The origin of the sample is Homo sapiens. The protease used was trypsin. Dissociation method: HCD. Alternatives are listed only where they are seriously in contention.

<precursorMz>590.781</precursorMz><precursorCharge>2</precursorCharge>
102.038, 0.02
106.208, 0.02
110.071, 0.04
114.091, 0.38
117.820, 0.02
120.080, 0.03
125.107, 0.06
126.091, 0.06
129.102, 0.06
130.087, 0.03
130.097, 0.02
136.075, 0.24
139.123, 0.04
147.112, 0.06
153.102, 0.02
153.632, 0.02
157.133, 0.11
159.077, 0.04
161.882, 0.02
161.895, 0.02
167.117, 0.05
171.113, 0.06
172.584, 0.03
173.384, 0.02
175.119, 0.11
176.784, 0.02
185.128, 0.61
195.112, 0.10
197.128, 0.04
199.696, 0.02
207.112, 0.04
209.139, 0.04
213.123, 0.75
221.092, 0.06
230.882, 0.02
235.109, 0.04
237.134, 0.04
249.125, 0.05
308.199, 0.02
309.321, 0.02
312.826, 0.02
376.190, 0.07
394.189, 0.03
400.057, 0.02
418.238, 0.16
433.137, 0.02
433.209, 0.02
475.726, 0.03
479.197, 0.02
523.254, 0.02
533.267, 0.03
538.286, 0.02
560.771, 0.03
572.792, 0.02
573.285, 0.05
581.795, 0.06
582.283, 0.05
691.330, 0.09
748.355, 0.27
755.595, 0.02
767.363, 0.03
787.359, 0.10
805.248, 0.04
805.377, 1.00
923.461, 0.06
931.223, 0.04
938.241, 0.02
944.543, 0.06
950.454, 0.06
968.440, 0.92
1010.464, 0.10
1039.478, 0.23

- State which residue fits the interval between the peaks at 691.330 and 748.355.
  Gap of 57.025 observed, consistent with residue mass 57.021 for glycine (G).

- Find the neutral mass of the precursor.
  A neutral mass of 1179.547 Da follows from (m/z − 1.00728) × 2.

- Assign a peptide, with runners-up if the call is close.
  - [+42.0106]-VAYGGTGDAATR (near certain, 99%)

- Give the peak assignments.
  a1	114.091
immonium Y	136.075
internal GT	159.077
y1	175.119
a2	185.128
b2-H2O	195.112
internal AY-CO	207.112
b2	213.123
internal YG	221.092
internal AY	235.109
y9-H2O(2+)	394.189
y4	418.238
b4	433.209
y5	533.267
y7	691.330
y8	748.355
y9	805.377
y10	968.440
y11	1039.478

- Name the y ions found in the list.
  y1, y4, y5, y7, y8, y9, y10 and y11.

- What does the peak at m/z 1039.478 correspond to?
  Identity of m/z 1039.478: y11 - the last 11 residues (AYGGTGDAATR), charge 1+.